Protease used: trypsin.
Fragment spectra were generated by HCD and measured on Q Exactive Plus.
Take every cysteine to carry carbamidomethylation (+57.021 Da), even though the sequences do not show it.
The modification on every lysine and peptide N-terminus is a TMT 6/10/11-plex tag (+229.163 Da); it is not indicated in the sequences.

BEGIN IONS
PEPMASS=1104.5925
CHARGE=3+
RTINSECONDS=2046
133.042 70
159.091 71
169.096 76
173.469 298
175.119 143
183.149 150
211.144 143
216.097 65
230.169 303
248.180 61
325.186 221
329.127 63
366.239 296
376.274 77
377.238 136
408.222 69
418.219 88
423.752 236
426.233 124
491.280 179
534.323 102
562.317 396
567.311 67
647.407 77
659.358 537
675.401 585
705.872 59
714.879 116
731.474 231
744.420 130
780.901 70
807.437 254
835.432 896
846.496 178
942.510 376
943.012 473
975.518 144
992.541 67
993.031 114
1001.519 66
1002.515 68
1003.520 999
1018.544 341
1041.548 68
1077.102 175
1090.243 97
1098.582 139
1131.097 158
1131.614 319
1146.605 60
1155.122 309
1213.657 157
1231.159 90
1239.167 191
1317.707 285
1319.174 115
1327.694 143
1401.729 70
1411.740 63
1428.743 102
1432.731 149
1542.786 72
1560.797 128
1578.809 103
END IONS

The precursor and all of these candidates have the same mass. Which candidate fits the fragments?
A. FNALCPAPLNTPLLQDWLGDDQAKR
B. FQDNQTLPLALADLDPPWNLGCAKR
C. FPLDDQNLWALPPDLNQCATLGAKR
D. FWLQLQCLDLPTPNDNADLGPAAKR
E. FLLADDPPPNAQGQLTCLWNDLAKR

Result: A, FNALCPAPLNTPLLQDWLGDDQAKR.

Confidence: secure, 99%
Marked peaks:
175.119,y1
731.474,y4
366.239,y4++
846.496,y5
423.752,y5++
1018.544,y7
1317.707,y9
659.358,y9++
1432.731,y10
1560.797,y11
780.901,y11++
942.510,y14++
993.031,y15++
1155.122,y18++
1239.167,y20++
1319.174,y21++
377.238,b1
491.280,b2
562.317,b3
675.401,b4
835.432,b5
1003.520,b7
1213.657,b9
1327.694,b10
1428.743,b11
1001.519,y7-NH3
1542.786,y11-H2O
1041.548,y16-NH3++
1146.605,y18-NH3++
534.323,a3
647.407,a4
807.437,a5
1098.582,p-H2O+++
169.096,internal PA
183.149,internal PL-CO
211.144,internal PL
216.097,internal NT
325.186,internal PLN
329.127,internal CPA
426.233,internal PLNT
567.311,internal PLLQD
133.042,imm. C(cam)
159.091,imm. W
230.169,tag ion
943.012,y14++ isotope
1002.515,y7-NH3 isotope